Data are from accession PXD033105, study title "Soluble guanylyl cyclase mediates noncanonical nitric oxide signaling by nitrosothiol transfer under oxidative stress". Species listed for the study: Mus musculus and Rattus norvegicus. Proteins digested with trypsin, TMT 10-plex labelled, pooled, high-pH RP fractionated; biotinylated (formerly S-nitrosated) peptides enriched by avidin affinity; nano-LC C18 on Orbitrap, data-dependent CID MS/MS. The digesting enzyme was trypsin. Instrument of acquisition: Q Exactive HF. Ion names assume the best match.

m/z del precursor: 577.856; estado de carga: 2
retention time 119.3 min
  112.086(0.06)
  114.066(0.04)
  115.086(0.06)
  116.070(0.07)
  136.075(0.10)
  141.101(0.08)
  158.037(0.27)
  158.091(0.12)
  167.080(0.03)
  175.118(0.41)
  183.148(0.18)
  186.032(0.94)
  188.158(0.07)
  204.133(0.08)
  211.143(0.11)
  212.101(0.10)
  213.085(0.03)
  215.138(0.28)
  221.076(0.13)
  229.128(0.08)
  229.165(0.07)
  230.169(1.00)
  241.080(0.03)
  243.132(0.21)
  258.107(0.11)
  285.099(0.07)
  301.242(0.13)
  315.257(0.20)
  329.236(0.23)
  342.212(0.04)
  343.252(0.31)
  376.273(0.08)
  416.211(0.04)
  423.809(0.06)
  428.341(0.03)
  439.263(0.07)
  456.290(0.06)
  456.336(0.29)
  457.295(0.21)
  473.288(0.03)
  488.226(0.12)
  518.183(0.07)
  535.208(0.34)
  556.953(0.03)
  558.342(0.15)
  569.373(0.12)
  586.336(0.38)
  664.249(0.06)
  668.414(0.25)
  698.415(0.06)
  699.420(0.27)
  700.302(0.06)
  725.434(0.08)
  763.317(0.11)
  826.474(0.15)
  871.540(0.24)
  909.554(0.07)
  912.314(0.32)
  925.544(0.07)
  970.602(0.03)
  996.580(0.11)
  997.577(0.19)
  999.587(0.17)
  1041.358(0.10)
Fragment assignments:
y1 175.118
y4 456.290
y5 569.373
y6 698.415
y7 826.474
b1 329.236
b2 457.295
b3 586.336
b4 699.420
b6 909.554
y1-NH3 158.091
y2-NH3 229.128
y3-NH3 342.212
y4-NH3 439.263
a1 301.242
a3 558.342
imm. R-NH3 112.086
tag ion 230.169
Top candidate: [TMT6plex]-VQELPLAR
Reliability: 0.99
Mods: a TMT 6/10/11-plex tag on the N-terminus
Molecular formula: C49[13C]4H92N13[15N]O14
Calculated mass: 1153.7022 Da
Share of listed intensity explained: 36%
Backbone bonds with an ion: 6 of 7
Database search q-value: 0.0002
Observed mass: 1153.697 Da
Residues whose order the peaks leave open: P5-L6